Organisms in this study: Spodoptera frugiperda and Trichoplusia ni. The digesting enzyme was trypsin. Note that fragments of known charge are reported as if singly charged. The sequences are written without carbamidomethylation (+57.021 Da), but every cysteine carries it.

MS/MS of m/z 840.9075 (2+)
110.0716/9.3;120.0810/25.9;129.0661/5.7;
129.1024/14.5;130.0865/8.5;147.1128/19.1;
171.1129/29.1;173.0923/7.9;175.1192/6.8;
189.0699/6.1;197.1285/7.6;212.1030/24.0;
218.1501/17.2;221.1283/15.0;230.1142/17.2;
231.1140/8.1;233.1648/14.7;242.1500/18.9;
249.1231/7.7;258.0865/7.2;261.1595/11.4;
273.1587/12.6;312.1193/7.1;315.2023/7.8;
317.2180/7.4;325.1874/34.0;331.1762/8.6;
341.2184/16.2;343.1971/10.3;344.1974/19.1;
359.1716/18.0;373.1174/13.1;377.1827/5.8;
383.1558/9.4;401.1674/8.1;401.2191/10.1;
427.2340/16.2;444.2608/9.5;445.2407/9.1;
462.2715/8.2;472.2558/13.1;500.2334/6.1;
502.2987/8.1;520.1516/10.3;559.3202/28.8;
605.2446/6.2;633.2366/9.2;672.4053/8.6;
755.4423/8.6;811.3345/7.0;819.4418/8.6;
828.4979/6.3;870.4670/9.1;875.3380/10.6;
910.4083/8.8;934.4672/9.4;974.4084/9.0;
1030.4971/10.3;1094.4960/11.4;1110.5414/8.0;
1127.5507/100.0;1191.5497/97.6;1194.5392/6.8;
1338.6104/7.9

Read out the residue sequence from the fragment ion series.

The uncharged mass of the precursor at m/z 840.9075 (2+) is 1679.800 Da.

The y-ion series, read from the C-terminus, with a start of 19.018 (water plus a proton):
y1 147.1128: +128.0950 = K
y2 218.1501: +71.0373 = A
y3 317.2180: +99.0679 = V
y5 502.2987: +185.0807 = maybe A + N, or G + Q; order not shown
y6 559.3202: +57.0215 = G
y7 672.4053: +113.0851 = L/I
y8 819.4418: +147.0365 = M(+15.99)
y9 934.4672: +115.0254 = D
y10 1094.4960: +160.0288 = C(+57.02)
y11 1191.5497: +97.0537 = P
y12 1338.6104: +147.0607 = F
Difference between MH+ and the last y ion: 342.20 = maybe R + W; order not shown

We read the b series from the N-terminus, starting from a proton (1.007):
b2 171.1129: +170.1056 = maybe A + V, or G + L/I; order not shown
b3 242.1500: +71.0371 = A
b4 343.1971: +101.0471 = T

Partial sequence: {170.1056}ATFPCDM(ox)LG{185.0807}VAK. Leu and Ile weigh the same, so both are written L.

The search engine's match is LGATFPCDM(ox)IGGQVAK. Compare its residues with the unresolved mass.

170.1056: LG, 170.106 by calculation
185.0807: GQ, 185.080 by calculation
Total: 1679.801 Da calculated, 1679.800 Da from the precursor.

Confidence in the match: confident, 99%
Ions assigned:
mz,ion
120.0810,imm. F
129.1024,y1-H2O
130.0865,y1-NH3
147.1128,y1
171.1129,b2
212.1030,int. GAT-H2O
218.1501,y2
230.1142,int. GAT
242.1500,b3
315.2023,a4
317.2180,y3
325.1874,b4-H2O
343.1971,b4
373.1174,int. PCD
377.1827,int. GATF
472.2558,b5-H2O
502.2987,y5
520.1516,int. PCDM(ox)
559.3202,y6
633.2366,int. PCDM(ox)I
672.4053,y7
755.4423,y8-CH4SO
819.4418,y8
870.4670,y9-CH4SO
934.4672,y9
1030.4971,y10-CH4SO
1094.4960,y10
1127.5507,y11-CH4SO
1191.5497,y11
1338.6104,y12